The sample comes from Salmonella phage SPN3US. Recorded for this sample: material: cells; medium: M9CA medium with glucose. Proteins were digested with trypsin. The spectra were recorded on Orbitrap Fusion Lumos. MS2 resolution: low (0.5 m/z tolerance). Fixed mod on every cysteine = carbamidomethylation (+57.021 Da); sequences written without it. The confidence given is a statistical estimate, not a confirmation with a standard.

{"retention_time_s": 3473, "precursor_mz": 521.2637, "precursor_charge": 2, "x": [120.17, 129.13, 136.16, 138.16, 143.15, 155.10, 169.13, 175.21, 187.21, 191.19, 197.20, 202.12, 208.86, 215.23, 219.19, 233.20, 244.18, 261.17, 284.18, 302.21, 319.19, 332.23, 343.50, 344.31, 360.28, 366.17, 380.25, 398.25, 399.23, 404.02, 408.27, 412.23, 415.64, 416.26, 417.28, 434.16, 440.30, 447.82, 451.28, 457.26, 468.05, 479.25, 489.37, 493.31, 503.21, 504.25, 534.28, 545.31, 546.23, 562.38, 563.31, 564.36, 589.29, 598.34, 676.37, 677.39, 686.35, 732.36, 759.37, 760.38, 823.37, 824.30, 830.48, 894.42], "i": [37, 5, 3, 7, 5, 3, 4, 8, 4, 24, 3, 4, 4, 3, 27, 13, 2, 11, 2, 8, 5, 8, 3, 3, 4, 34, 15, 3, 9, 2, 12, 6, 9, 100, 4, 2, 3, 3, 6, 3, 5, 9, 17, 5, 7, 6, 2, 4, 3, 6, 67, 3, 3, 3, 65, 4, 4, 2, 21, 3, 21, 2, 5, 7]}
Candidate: FAM[+15.9949]LFPGSR
Probability correct: 99%
Modifications: oxidation on M3 | Elemental formula: C48H72N12O12S | Error: +1.4 ppm | Matched intensity: 61% | Backbone bonds with an ion: 7 of 8 | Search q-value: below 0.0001 | Neutral mass: 1040.513 Da | Residues the ladder does not order: G7-S8
Ions assigned: y1 = 175.21; a2 = 191.19; b2 = 219.19; y2-H2O = 244.18; y3-NH3 = 302.21; y3 = 319.19; b3 = 366.17; y4-H2O = 398.25; y4-NH3 = 399.23; y7²⁺ = 412.23; y4 = 416.26; y4 iso1 = 417.28; a4 = 451.28; b4 = 479.25; y5-H2O = 545.31; y5 = 563.31; y5 iso1 = 564.36; a5 = 598.34; y6 = 676.37; y6 iso1 = 677.39; y7 = 823.37; y7 iso1 = 824.30; y8 = 894.42